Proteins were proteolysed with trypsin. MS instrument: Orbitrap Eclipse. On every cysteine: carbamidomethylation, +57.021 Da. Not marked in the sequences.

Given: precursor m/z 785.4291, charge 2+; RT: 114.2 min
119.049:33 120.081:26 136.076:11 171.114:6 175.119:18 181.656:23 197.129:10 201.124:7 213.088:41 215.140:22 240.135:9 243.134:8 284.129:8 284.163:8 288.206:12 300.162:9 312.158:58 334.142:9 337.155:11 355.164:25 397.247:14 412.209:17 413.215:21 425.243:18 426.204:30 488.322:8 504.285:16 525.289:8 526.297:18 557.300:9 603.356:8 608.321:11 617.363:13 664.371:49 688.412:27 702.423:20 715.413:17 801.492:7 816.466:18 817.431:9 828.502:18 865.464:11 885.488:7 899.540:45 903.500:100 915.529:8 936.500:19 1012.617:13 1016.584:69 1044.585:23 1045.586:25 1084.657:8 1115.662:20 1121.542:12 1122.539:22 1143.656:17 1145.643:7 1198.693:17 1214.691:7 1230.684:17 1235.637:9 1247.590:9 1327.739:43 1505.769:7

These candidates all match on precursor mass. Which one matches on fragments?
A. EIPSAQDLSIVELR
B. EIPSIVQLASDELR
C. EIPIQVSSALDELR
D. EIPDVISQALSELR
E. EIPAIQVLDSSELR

Final answer: D, EIPDVISQALSELR.

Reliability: confident, 99%
Fragment annotation:
- 175.119: y1
- 215.140: a2
- 243.134: b2
- 288.206: y2
- 312.158: internal PDV
- 425.243: internal IPDV
- 504.285: y4
- 617.363: y5
- 664.371: y12++
- 688.412: y6
- 816.466: y7
- 885.488: y8-H2O
- 903.500: y8
- 1016.584: y9
- 1115.662: y10
- 1230.684: y11
- 1327.739: y12